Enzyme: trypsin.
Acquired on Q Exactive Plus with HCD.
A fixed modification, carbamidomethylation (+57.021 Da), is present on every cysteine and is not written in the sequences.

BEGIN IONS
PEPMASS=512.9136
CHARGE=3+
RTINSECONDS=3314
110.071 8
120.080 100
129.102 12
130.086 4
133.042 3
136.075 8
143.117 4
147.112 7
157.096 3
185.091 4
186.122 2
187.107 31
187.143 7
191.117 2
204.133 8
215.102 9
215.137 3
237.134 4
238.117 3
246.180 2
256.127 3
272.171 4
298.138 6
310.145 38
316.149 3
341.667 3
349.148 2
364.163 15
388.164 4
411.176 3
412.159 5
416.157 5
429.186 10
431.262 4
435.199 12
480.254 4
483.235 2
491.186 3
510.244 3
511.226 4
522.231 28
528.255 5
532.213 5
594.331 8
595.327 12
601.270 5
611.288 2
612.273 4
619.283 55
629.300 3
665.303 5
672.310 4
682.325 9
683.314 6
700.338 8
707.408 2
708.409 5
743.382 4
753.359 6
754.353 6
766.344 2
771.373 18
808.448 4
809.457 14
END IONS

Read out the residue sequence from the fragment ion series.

The precursor appears at m/z 512.9136 with charge 3+; its neutral mass is 1535.719 Da.

y ions in order from the C-terminus, measured from water plus a proton (19.018):
y1 147.112: +128.094 = K
y2 204.133: +57.021 = G
y3 364.163: +160.030 = C(+57.02)
y4 435.199: +71.036 = A
y5 522.231: +87.032 = S
y6 619.283: +97.052 = P
y7 766.344: +147.061 = F
From the last y ion to the whole peptide (MH+): 770.38 = a gap, not read here

b ions, from the N-terminus, starting at a proton (1.007):
b 429.186: +428.179 = a gap, not read here
b 528.255: +99.069 = V
b 629.300: +101.045 = T
b 700.338: +71.038 = A
b 771.373: +71.035 = A

From these steps alone: (428.179 Da)VTAAFPSACGK.

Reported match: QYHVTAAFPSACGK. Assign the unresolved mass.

QYH weighs 428.181, for the gap of 428.179.
Total: 1535.719 Da calculated, 1535.719 Da from the precursor.

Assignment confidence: very high
Ions assigned:
110.071 → imm. H
120.080 → imm. F
129.102 → y1-H2O
130.086 → y1-NH3
133.042 → imm. C(cam)
136.075 → imm. Y
147.112 → y1
157.096 → internal-PS-CO
185.091 → internal-PS
186.122 → y2-H2O
187.107 → y2-NH3
204.133 → y2
237.134 → internal-HV
238.117 → internal-PSA-H2O
256.127 → internal-PSA
310.145 → y6++
341.667 → b6-H2O++
364.163 → y3
411.176 → b3-H2O
412.159 → b3-NH3
416.157 → internal-PSAC
429.186 → b3
435.199 → y4
510.244 → b4-H2O
511.226 → b4-NH3
522.231 → y5
528.255 → b4
601.270 → y6-H2O
611.288 → b5-H2O
612.273 → b5-NH3
619.283 → y6
629.300 → b5
682.325 → b6-H2O
683.314 → b6-NH3
700.338 → b6
743.382 → a7
753.359 → b7-H2O
754.353 → b7-NH3
766.344 → y7
771.373 → b7